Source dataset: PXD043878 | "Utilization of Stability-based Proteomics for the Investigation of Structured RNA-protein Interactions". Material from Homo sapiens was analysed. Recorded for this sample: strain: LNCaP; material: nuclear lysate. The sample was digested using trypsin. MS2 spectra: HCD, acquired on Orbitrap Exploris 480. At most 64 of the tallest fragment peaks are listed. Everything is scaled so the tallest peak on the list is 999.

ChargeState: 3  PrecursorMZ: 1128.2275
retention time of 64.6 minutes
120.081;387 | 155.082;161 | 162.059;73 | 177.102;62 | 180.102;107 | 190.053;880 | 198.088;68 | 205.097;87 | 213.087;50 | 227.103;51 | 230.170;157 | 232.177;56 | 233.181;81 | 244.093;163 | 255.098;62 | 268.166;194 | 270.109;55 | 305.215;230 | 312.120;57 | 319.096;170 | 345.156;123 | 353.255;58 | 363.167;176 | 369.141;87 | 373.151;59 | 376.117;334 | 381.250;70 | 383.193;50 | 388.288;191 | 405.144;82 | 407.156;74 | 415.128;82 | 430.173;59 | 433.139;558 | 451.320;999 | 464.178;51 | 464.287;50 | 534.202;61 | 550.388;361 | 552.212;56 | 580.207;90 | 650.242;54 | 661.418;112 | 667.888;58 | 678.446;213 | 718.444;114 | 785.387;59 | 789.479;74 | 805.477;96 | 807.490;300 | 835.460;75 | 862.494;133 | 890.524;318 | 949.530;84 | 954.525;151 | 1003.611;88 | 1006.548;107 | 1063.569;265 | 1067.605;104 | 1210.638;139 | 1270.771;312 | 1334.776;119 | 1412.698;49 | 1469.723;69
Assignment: [Acetyl]-M[Oxidation]EGGFGSDFGGSGSGK[TMTpro]LDPGLIM[Oxidation]EQVK[TMTpro] (0.90)
Theoretical neutral mass: 3381.6718 Da
Error: -3.3 ppm
Bonds covered: 12 of 26
Source protein: Mitochondrial import inner membrane translocase subunit Tim13 (TIMM13, Q9Y5L4)
Protein positions: 1-27
Species: Homo sapiens
Ions assigned: y1+ = 451.320; b1+ = 190.053; b4+ = 433.139; Imm-F = 120.081; y2+ = 550.388; b3+ = 376.117; y5-CH4SO+ = 890.524; y9-CH4SO+ = 1270.771; y4+ = 807.490; intact tag = 305.215; y3+ = 678.446; internal PGL = 268.166; b2+ = 319.096; internal EGG = 244.093; internal PG = 155.082; y5+ = 954.525; y9+ = 1334.776; internal GK[TMTpro]LD = 718.444; y3-NH3+ = 661.418; y6+ = 1067.605; b5+ = 580.207; y6-CH4SO+ = 1003.611; internal GF = 205.097; b4-CH4SO+ = 369.141; b4-H2O+ = 415.128; a4+ = 405.144; internal FGSD = 407.156; y4-H2O+ = 789.479; a1+ = 162.059; internal PGLI = 381.250; b2-CH4SO+ = 255.098; internal GF-CO = 177.102; y9++ = 667.888; b3-CH4SO+ = 312.120; a5+ = 552.212; internal DPG = 270.109; internal DP = 213.087; internal LDPG = 383.193